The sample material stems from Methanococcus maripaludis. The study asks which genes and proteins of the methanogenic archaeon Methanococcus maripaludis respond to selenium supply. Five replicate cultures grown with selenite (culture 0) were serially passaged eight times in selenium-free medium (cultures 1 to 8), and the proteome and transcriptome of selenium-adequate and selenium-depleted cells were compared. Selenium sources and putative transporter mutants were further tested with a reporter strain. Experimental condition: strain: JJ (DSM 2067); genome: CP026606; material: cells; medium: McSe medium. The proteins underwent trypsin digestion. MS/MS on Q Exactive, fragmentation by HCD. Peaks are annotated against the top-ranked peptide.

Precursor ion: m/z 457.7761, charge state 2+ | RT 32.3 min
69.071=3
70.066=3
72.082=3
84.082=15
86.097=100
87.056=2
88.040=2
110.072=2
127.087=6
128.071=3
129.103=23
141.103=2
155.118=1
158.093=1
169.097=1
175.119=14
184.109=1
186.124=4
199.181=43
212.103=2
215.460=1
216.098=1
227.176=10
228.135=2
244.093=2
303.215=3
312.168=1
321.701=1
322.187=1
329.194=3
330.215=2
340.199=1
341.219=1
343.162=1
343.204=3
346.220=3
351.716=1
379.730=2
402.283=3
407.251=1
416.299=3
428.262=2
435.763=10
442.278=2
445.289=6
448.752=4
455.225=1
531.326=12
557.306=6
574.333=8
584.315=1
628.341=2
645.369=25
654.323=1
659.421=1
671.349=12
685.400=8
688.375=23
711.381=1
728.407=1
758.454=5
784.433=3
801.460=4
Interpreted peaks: y1 at 175.119 | y2 at 346.220 | y3 at 445.289 | y4 at 574.333 | y5 at 688.375 | y6 at 801.460 | b2 at 227.176 | b3 at 341.219 | y1-NH3 at 158.093 | y2-NH3 at 329.194 | y3-NH3 at 428.262 | y4-NH3 at 557.306 | y5-NH3 at 671.349 | y6-NH3 at 784.433 | a2 at 199.181 | internal-NE-CO at 216.098 | internal-LN at 228.135 | internal-NE at 244.093 | internal-NEV at 343.162 | imm. V at 72.082 | imm. L/I at 86.097 | imm. N at 87.056
Leading candidate: ILNEVK[Carbamyl]R
Probability: 90%
Could also be: -
Mass error: +3.4 ppm; Matched intensity: 60%; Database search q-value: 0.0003; Protein: LL-diaminopimelate aminotransferase (dapL, Q6LX26); Position in protein: 400-406; Species: Methanococcus maripaludis; Observed mass: 913.538 Da